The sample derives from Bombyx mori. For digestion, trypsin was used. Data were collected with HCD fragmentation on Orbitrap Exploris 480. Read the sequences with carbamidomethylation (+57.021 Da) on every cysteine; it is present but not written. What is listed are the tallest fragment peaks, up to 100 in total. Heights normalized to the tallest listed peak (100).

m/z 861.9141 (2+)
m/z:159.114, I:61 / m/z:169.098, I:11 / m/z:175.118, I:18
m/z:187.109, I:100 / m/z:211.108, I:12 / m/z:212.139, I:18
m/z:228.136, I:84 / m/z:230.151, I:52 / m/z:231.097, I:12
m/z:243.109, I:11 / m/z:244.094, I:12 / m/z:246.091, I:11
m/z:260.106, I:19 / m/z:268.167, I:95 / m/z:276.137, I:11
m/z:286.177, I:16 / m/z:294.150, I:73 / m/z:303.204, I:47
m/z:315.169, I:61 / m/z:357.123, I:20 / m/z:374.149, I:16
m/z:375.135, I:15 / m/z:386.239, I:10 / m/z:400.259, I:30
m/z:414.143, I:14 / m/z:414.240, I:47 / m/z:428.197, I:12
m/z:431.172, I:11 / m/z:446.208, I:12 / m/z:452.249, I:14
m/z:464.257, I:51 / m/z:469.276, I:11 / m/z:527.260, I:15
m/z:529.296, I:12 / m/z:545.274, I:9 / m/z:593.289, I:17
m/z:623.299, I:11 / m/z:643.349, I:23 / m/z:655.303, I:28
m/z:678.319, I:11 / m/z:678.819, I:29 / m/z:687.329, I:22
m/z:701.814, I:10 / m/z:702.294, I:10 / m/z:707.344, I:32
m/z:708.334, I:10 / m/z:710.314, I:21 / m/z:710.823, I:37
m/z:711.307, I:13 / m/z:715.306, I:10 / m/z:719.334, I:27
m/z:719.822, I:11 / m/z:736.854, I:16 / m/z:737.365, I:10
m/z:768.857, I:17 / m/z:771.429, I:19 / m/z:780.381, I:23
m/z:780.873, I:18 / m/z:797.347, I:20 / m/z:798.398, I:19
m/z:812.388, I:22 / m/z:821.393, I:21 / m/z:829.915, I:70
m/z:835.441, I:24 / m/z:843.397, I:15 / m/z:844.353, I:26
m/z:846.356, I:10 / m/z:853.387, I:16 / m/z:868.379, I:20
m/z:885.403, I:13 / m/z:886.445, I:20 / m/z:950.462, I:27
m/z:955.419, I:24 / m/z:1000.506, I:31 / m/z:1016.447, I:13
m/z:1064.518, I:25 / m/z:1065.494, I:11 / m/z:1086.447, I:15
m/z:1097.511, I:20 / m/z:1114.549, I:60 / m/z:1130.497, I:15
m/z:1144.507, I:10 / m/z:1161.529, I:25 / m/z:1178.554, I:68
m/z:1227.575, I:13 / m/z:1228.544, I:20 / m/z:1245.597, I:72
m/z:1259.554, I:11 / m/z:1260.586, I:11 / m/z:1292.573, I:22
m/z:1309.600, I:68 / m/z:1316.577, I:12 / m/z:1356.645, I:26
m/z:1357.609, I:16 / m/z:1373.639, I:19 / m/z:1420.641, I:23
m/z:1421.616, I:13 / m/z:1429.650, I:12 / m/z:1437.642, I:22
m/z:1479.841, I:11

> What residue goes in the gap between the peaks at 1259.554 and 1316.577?
A gap of 57.023 fits glycine (G), residue mass 57.021.

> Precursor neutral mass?
1721.814 Da = 2 × (m/z − 1.00728).

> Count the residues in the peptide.
The peptide is 15 residues long.

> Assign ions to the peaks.
294.15 = y_2; 464.26 = y_4; 593.29 = y_5; 707.34 = y_6; 835.44 = y_7; 950.46 = y_8; 1064.52 = y_9; 1178.55 = y_10; 1309.60 = y_11; 655.30 = y_11 2+; 1437.64 = y_12; 719.33 = y_12 2+; 768.86 = y_13 2+; 812.39 = y_14 2+; 187.11 = b_2; 286.18 = b_3; 414.24 = b_4; 545.27 = b_5; 1259.55 = b_11; 1316.58 = b_12; 1429.65 = b_13; 230.15 = y_2-CH4SO; 276.14 = y_2-H2O; 400.26 = y_4-CH4SO; 643.35 = y_6-CH4SO; 1000.51 = y_9-CH4SO; 1114.55 = y_10-CH4SO; 1161.53 = y_10-NH3; 1245.60 = y_11-CH4SO; 1292.57 = y_11-NH3; 623.30 = y_11-CH4SO 2+; 1420.64 = y_12-NH3; 687.33 = y_12-CH4SO 2+; 710.31 = y_12-H2O 2+; 710.82 = y_12-NH3 2+; 780.38 = y_14-CH4SO 2+; 169.10 = b_2-H2O; 268.17 = b_3-H2O; 527.26 = b_5-H2O; 159.11 = a_2; 829.92 = p-CH4SO 2+; 853.39 = p-NH3 2+; 228.14 = int(VQ); 244.09 = int(NE); 246.09 = int(MN); 260.11 = int(QM); 315.17 = int(SVQ); 374.15 = int(QMN); 446.21 = int(SVQM)

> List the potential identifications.
VSVQMNNDKNEGLM(+15.99)K (0.99)